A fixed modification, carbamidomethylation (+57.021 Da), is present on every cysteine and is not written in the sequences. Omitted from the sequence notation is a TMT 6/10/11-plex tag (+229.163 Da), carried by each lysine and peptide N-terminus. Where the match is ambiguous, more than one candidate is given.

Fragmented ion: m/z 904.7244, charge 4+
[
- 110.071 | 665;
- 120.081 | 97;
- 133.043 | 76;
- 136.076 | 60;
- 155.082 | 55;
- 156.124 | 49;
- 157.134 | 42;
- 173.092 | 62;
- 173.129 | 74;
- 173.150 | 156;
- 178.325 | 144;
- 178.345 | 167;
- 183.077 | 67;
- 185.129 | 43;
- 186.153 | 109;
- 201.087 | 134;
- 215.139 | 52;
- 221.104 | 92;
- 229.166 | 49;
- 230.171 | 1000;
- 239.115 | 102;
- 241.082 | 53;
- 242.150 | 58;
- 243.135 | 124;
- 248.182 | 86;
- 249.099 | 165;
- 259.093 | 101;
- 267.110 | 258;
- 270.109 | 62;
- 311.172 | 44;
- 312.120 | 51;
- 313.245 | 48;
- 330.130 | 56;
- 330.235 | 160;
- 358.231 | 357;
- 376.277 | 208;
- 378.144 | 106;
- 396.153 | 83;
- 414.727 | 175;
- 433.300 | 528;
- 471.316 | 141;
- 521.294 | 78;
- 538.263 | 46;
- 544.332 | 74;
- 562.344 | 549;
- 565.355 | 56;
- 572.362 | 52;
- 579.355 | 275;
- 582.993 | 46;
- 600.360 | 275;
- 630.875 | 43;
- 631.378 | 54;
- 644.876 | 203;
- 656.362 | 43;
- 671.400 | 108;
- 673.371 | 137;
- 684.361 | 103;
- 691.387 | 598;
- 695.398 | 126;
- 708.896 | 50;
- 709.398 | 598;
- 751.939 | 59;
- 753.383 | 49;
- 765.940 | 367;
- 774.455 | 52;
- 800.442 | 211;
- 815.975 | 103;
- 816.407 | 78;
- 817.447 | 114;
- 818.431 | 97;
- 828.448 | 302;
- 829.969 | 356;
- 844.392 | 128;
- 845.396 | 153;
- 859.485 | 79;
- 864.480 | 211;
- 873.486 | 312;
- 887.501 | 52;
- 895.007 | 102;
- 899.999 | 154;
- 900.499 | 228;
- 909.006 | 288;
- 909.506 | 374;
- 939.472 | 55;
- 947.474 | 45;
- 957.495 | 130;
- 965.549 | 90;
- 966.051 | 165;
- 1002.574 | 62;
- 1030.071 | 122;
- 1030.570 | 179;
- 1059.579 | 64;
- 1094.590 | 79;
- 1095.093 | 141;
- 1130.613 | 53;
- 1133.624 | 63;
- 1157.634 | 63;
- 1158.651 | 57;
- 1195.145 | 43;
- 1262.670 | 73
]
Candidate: QLEAEKMELQSALEEAEASLEHEEGK
Chance of being right: 0.99
Modified residues: only the fixed ones | Formula: C146[13C]12H258N35[15N]3O55S | Backbone bonds with an ion: 21 of 25 | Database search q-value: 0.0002 | Organism: Homo sapiens
Labelled peaks: 110.071 = imm. H; 157.134 = internal AL-28; 173.092 = internal EA-28; 183.077 = internal EA-18; 185.129 = internal AL; 201.087 = internal EA; 215.139 = internal LE-28; 230.171 = tag ion; 239.115 = internal EH-28; 241.082 = internal EE-18; 242.150 = internal LQ; 243.135 = internal LE; 249.099 = internal EH-18; 259.093 = internal EE; 267.110 = internal EH; 312.120 = internal EAE-18; 330.130 = internal EAE; 330.235 = a1; 358.231 = b1; 376.277 = y1; 378.144 = internal EHE-18; 396.153 = internal EHE; 414.727 = y5^2; 433.300 = y2; 471.316 = b2; 544.332 = y3-18; 562.344 = y3; 572.362 = a3; 579.355 = b6^2; 600.360 = b3; 644.876 = b7^2; 671.400 = b4; 673.371 = y4-18; 691.387 = y4; 709.398 = b8^2; 765.940 = b9^2; 800.442 = b5; 828.448 = y5; 829.969 = b10^2; 864.480 = b11-18^2; 873.486 = b11^2; 899.999 = b12-18^2; 900.499 = b12-17^2; 909.006 = b12^2; 909.506 = b12^2 13C; 939.472 = y6-18; 957.495 = y6; 965.549 = b13^2; 966.051 = b13^2 13C; 1030.071 = b14^2; 1030.570 = b14^2 13C; 1094.590 = b15^2; 1095.093 = b15^2 13C

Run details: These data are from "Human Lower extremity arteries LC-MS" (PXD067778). Species sampled: Homo sapiens. Experimental condition: material: lower extremity artery. The digest was prepared with trypsin. Instrument = TripleTOF 5600; fragmentation = HCD.